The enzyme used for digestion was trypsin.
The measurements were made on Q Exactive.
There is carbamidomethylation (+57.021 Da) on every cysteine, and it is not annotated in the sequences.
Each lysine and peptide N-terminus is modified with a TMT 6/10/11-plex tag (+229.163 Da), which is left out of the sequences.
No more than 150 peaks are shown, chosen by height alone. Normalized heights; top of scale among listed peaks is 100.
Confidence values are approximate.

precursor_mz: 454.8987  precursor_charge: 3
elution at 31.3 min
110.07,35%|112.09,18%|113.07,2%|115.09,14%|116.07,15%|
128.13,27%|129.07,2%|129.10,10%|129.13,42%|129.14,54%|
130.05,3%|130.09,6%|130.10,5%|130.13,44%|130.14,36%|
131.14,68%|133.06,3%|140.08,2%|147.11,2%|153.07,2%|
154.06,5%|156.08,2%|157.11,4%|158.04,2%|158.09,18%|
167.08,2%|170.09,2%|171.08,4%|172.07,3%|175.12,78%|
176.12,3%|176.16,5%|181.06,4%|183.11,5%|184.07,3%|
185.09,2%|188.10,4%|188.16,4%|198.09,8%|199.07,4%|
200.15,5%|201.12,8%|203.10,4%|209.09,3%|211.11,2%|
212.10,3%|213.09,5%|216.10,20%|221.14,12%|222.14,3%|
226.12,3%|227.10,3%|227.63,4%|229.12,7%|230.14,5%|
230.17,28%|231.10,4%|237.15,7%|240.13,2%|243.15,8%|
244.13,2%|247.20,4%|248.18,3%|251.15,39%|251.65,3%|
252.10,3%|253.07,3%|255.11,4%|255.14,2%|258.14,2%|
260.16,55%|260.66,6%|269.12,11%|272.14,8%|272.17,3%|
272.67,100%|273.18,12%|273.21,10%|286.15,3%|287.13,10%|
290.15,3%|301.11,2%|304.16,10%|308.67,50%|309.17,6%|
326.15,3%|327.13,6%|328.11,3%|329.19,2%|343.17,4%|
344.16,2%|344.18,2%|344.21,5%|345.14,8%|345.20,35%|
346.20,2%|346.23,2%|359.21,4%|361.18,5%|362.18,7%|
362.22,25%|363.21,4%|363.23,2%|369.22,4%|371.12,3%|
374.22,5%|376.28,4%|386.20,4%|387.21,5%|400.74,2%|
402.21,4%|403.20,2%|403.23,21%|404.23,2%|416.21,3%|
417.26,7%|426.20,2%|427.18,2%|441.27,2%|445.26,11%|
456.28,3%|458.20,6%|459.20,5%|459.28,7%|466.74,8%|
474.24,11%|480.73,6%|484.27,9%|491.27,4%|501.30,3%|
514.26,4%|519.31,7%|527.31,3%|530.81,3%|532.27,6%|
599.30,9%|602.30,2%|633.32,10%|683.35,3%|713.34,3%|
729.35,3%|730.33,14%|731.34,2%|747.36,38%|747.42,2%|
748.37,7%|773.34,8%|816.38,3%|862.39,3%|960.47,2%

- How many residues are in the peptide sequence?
  It contains 9 residues.

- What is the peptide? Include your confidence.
  1. DRN[+0.9840]NTEVER - 0.99

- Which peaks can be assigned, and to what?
  112.09 imm(R-NH3) | 128.13 reporter ion | 129.13 reporter ion | 129.14 reporter ion | 130.13 reporter ion | 130.14 reporter ion | 131.14 reporter ion | 157.11 y1-H2O | 158.09 y1-NH3 | 175.12 y1 | 176.12 y1+i | 230.17 tag ion | 251.15 b2^2 | 251.65 b2^2+i | 286.15 y2-H2O | 287.13 y2-NH3 | 304.16 y2 | 308.67 b3^2 | 309.17 b3^2+i | 327.13 internal NTE-H2O | 345.14 internal NTE | 345.20 b1 | 346.20 b1+i | 386.20 y3-NH3 | 403.23 y3 | 404.23 y3+i | 416.21 b5^2 | 480.73 b6^2 | 484.27 b2-NH3 | 501.30 b2 | 514.26 y4-H2O | 532.27 y4 | 599.30 b3-NH3 | 633.32 y5 | 713.34 b4-NH3 | 729.35 y6-H2O | 730.33 y6-NH3 | 731.34 y6-NH3+i | 747.36 y6 | 748.37 y6+i | 862.39 y7 | 960.47 b6

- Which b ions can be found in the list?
  b1, b2, b3, b5 and b6.

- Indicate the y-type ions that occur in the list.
  y1, y2, y3, y4, y5, y6 and y7.

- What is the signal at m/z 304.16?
  The ion y2 gives the peak at m/z 304.16; it corresponds to the last 2 residues (ER), charge 1+.